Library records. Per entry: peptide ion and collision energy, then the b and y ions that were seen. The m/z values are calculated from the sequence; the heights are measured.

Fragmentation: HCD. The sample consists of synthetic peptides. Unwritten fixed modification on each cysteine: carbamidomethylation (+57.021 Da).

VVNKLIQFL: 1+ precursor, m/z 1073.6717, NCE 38
132.10 : 26 [y1]
199.14 : 502 [b2]
313.19 : 426 [b3]
441.28 : 224 [b4]
554.37 : 999 [b5]
667.45 : 118 [b6]

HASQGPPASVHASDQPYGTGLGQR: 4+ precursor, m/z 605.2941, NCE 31
175.12 : 99 [y1]
209.10 : 49 [b2]
296.14 : 11 [b3]
303.18 : 22 [y2]
316.18 : 14 [y6++]
338.16 : 14 [b7++]
360.20 : 279 [y3]
373.68 : 38 [b8++]
417.20 : 22 [b9++]
424.19 : 14 [b4]
473.28 : 114 [y4]
474.75 : 124 [y9++]
481.22 : 16 [b5]
490.90 : 21 [b15+++]
496.24 : 13 [y14+++]
523.25 : 20 [b16+++]
530.30 : 372 [y5]
535.26 : 110 [b11++]
570.78 : 108 [b12++]
578.27 : 122 [b6]
596.29 : 19 [y11++]
614.30 : 62 [b13++]
631.35 : 191 [y6]
649.30 : 16 [b20+++]
671.81 : 495 [b14++]
688.37 : 999 [y7]
735.84 : 973 [b15++]
737.36 : 61 [y22+++]
746.36 : 21 [b8]
784.37 : 22 [b16++]
851.44 : 188 [y8]
865.90 : 21 [b17++]
894.41 : 23 [b18++]
932.46 : 81 [b10]
948.49 : 65 [y9]
1069.52 : 18 [b11]

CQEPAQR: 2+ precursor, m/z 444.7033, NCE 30
175.12 : 110 [y1]
236.14 : 71 [y4++]
289.10 : 252 [b2]
418.14 : 101 [b3]
471.27 : 999 [y4]
600.31 : 497 [y5]

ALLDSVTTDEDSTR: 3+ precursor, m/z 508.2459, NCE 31
175.12 : 278 [y1]
185.13 : 899 [b2]
298.21 : 113 [b3]
363.20 : 999 [y3]
413.24 : 160 [b4]
478.23 : 918 [y4]
500.27 : 192 [b5]
599.34 : 98 [b6]
607.27 : 781 [y5]
700.39 : 82 [b7]
722.30 : 822 [y6]
823.34 : 573 [y7]
924.39 : 499 [y8]
1110.49 : 134 [y10]

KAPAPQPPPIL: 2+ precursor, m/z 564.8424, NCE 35
132.10 : 204 [y1]
200.14 : 54 [b2]
233.14 : 13 [b5++]
245.19 : 40 [y2]
297.17 : 300 [b6++]
342.24 : 204 [y3]
345.70 : 720 [b7++]
368.23 : 141 [b4]
394.23 : 589 [b8++]
439.29 : 560 [y4]
442.75 : 213 [b9++]
499.30 : 6 [b10++]
536.34 : 639 [y5]
593.34 : 999 [b6]
690.39 : 92 [b7]
761.46 : 8 [y7]
787.45 : 66 [b8]
929.55 : 15 [y9]
997.58 : 103 [b10]

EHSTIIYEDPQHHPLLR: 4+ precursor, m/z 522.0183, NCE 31
175.12 : 136 [y1]
249.67 : 60 [y4++]
267.11 : 101 [b2]
333.19 : 88 [y8+++]
354.14 : 37 [b3]
371.54 : 53 [y9+++]
386.73 : 93 [y6++]
455.19 : 133 [b4]
468.91 : 253 [y11+++]
487.23 : 54 [b8++]
498.34 : 303 [y4]
499.29 : 941 [y8++]
556.80 : 386 [y9++]
568.27 : 436 [b5]
621.32 : 374 [y10++]
635.40 : 180 [y5]
681.36 : 345 [b6]
702.85 : 999 [y11++]
725.83 : 72 [b12++]
759.40 : 173 [y12++]
772.46 : 162 [y6]
844.42 : 84 [b7]
997.57 : 40 [y8]

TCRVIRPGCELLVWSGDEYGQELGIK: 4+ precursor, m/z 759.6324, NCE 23
147.11 : 151 [y1]
260.20 : 52 [y2]
317.22 : 151 [y3]
430.30 : 64 [y4]
454.25 : 61 [y8++]
559.34 : 66 [y5]
648.31 : 56 [y12++]
667.33 : 63 [b17+++]
671.84 : 85 [b11++]
687.40 : 80 [y6]
728.38 : 330 [b12++]
741.35 : 221 [y13++]
744.43 : 615 [y7]
777.92 : 999 [b13++]
870.96 : 386 [b14++]
907.49 : 297 [y8]
914.47 : 180 [b15++]
940.51 : 151 [b8]
942.98 : 130 [b16++]
1000.50 : 204 [b17++]
1036.53 : 94 [y9]
1065.02 : 359 [b18++]
1151.56 : 52 [y10]
1208.58 : 137 [y11]
1295.61 : 62 [y12]

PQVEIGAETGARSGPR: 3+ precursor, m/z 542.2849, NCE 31
226.12 : 421 [b2]
272.17 : 5 [y2]
322.19 : 2 [y6++]
325.19 : 99 [b3]
329.19 : 7 [y3]
350.70 : 8 [y7++]
401.22 : 94 [y8++]
416.23 : 13 [y4]
454.23 : 65 [b4]
465.74 : 18 [y9++]
501.26 : 32 [y10++]
529.77 : 360 [y11++]
567.31 : 15 [b5]
586.31 : 295 [y12++]
624.34 : 6 [b6]
650.83 : 507 [y13++]
677.34 : 4 [b14++]
695.37 : 5 [b7]
700.37 : 999 [y14++]
725.87 : 1 [b15++]
764.40 : 229 [y15++]
801.43 : 5 [y8]
824.41 : 4 [b8]
930.48 : 2 [y9]
1058.53 : 4 [y11]

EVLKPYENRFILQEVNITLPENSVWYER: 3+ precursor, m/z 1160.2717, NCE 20
175.12 : 53 [y1]
229.12 : 69 [b2]
342.20 : 77 [b3]
467.22 : 57 [y3]
470.30 : 52 [b4]
590.28 : 62 [y9++]
653.30 : 62 [y4]
695.38 : 30 [b11++]
751.92 : 69 [b12++]
815.95 : 37 [b13++]
859.46 : 31 [b7]
880.47 : 95 [b14++]
930.01 : 195 [b15++]
987.03 : 170 [b16++]
1043.57 : 454 [b17++]
1094.09 : 269 [b18++]
1150.64 : 998 [b19++]
1179.54 : 999 [y9]
1292.63 : 138 [y10]
1310.68 : 67 [y21++]
1393.67 : 312 [y11]
1413.76 : 30 [b24++]
1505.26 : 405 [y24++]
1506.76 : 253 [y12]
1620.80 : 76 [y13]

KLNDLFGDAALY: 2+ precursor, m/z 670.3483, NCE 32
182.08 : 407 [y1]
242.19 : 10 [b2]
295.17 : 284 [y2]
356.23 : 23 [b3]
366.20 : 25 [y3]
366.21 : 25 [b6++]
394.72 : 7 [b7++]
452.23 : 94 [b8++]
471.26 : 59 [b4]
487.75 : 52 [b9++]
523.27 : 7 [b10++]
584.34 : 125 [b5]
731.41 : 106 [b6]
788.43 : 31 [b7]
903.46 : 340 [b8]
974.49 : 429 [b9]
1045.53 : 999 [b10]
1158.62 : 165 [b11]

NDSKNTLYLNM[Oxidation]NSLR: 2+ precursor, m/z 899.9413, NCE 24
175.12 : 78 [y1]
230.08 : 198 [b2]
317.11 : 108 [b3]
445.20 : 92 [b4]
559.25 : 184 [b5]
636.31 : 74 [y5]
660.29 : 205 [b6]
741.89 : 60 [y12++]
750.36 : 429 [y6]
756.34 : 92 [b13++]
773.38 : 285 [b7]
785.41 : 999 [y13++]
842.92 : 85 [y14++]
863.44 : 446 [y7]
936.44 : 155 [b8]
1026.50 : 624 [y8]
1049.53 : 109 [b9]
1139.59 : 286 [y9]
1240.64 : 330 [y10]
1354.68 : 494 [y11]